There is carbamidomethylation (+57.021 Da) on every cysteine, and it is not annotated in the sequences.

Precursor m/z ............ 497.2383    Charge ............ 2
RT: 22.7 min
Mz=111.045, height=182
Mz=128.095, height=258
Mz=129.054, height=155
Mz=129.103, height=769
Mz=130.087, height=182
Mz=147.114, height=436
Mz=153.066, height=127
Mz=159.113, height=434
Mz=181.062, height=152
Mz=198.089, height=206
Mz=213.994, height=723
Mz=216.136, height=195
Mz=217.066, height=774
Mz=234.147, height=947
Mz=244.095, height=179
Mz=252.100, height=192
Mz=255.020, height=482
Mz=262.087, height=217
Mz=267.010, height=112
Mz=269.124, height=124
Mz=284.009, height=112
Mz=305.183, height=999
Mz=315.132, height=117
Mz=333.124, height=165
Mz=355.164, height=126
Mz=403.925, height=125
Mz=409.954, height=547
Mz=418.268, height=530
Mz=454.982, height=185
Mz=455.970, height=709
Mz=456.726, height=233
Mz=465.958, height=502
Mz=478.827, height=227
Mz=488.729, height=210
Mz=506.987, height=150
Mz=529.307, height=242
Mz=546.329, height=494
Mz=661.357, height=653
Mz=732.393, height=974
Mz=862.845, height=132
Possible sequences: {"M(ox)NADQLASK": "very high, 99%"}
Modifications: oxidation on M1
Elemental formula: C39H68N12O16S
Error: +2.4 ppm
Backbone bonds with an ion: 7 of 8
Organism: Homo sapiens
Neutral mass: 992.462 Da
Order taken from the database: M1-N2
Peak annotations: 129.103: y1-H2O | 130.087: y1-NH3 | 147.114: y1 | 198.089: b2-CH4SO | 216.136: y2-H2O | 234.147: y2 | 244.095: int DQ | 262.087: b2 | 269.124: b3-CH4SO | 305.183: y3 | 315.132: int ADQ | 333.124: b3 | 418.268: y4 | 488.729: prec-NH3(2+) | 529.307: y5-NH3 | 546.329: y5 | 661.357: y6 | 732.393: y7

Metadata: Sample species: Homo sapiens. The technique used to fragment the peptides was HCD.